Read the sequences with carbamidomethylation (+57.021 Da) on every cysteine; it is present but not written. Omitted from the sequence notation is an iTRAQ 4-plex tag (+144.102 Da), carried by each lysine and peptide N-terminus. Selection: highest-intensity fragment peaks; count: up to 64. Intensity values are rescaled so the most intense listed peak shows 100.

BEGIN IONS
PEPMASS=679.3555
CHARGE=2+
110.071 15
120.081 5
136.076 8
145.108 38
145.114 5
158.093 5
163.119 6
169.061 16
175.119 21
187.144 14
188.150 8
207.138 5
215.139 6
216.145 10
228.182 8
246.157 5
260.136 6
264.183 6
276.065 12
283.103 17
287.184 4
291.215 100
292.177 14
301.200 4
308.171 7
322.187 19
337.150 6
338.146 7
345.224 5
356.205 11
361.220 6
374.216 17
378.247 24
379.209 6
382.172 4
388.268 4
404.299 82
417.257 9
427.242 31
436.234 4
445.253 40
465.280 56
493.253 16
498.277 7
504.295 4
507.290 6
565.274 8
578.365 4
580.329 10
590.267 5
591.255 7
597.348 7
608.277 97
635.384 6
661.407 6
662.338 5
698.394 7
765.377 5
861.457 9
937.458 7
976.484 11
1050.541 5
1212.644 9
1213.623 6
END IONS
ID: YLTAEETDK (confidence 0.99)
Modified residues: only the fixed ones
Theoretical neutral mass: 1356.7016 Da
Mass error: -3.8 ppm
Share of listed intensity explained: 20%
Cleavages seen: 5 of 8
Organism: Mus musculus
Precursor neutral mass: 1356.696 Da
Order taken from the database: T3-A4, T7-D8
Ion assignments: 291.215 (y1); 507.290 (y3); 765.377 (y5); 937.458 (y7); 1050.541 (y8); 308.171 (b1); 504.295 (b3-H2O); 136.076 (immonium Y); 145.108 (cleaved tag)

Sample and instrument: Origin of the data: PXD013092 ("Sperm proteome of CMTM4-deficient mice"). Sample species: Mus musculus. Sample details: material: sperm; itraq mix: Cmtm4 knockout and wild type. Cleavage enzyme: trypsin. The instrument was Q Exactive.